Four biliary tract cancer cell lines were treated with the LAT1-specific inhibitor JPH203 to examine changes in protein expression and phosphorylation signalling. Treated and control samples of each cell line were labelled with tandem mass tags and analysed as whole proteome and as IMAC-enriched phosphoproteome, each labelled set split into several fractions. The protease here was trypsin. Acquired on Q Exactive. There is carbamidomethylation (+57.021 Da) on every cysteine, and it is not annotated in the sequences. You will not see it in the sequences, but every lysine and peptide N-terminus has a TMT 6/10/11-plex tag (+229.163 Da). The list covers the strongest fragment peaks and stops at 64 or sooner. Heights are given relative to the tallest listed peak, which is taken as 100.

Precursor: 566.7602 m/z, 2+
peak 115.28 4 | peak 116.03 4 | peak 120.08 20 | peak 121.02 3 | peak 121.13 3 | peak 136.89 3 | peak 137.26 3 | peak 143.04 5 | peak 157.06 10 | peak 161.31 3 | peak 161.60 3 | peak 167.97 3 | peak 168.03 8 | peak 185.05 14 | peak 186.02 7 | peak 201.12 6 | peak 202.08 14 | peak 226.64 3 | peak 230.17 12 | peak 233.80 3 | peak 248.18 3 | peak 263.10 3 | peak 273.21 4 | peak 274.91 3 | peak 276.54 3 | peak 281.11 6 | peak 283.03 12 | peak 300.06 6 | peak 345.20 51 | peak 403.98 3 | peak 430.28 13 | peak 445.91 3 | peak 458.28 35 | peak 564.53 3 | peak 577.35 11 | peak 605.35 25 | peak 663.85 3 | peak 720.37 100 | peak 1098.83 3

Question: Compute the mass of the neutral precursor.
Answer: Mass (neutral) 1131.506 Da, computed as (m/z − 1.00728) × 2.

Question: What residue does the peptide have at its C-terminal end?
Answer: Serine, symbol S.

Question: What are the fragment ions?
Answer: 120.08 is F immonium, 186.02 is y1, 202.08 is y2-98, 230.17 is whole tag, 263.10 is FD internal, 283.03 is y2-17, 300.06 is y2, 345.20 is b1, 430.28 is a2, 458.28 is b2, 577.35 is a3, 605.35 is b3, 720.37 is b4

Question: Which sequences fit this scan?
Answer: DLFDLNS[Phospho] (prob. 99%)

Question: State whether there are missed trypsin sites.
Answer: Zero missed sites.

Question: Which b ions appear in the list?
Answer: b1, b2, b3 and b4.